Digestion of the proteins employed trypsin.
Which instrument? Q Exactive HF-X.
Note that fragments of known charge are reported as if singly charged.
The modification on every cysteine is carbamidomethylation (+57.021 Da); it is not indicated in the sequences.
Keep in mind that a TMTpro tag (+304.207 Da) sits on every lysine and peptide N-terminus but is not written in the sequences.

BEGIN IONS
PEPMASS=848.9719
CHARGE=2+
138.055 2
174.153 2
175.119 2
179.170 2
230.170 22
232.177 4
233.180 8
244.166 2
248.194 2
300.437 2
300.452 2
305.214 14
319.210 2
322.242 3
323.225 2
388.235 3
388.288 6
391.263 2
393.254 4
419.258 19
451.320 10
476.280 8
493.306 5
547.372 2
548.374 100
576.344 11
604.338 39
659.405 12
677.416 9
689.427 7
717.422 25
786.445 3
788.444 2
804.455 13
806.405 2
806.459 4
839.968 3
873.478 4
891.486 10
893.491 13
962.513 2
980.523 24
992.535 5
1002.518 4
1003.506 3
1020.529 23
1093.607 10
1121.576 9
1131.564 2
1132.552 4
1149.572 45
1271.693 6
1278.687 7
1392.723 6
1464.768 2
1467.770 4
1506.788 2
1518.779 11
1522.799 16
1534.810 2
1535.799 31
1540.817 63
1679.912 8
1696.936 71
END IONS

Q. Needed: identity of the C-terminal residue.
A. Lysine, K.

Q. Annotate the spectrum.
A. y1 451.320; y2 548.374; y3 677.416; y4 806.459; y5 893.491; y6 980.523; y7 1093.607; y9 1278.687; b1 419.258; b2 476.280; b3 604.338; b4 717.422; b5 804.455; b6 891.486; b7 1020.529; b8 1149.572; y3-H2O 659.405; y4-H2O 788.444; y6-H2O 962.513; b5-H2O 786.445; b6-H2O 873.478; b7-H2O 1002.518; b7-NH3 1003.506; b8-H2O 1131.564; b8-NH3 1132.552; a1 391.263; a3 576.344; a4 689.427; a7 992.535; a8 1121.576; p-H2O(2+) 839.968; p 1696.936; whole tag 305.214

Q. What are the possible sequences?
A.
1. NGQISSEEPK	99%

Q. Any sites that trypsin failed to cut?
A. Count: 0.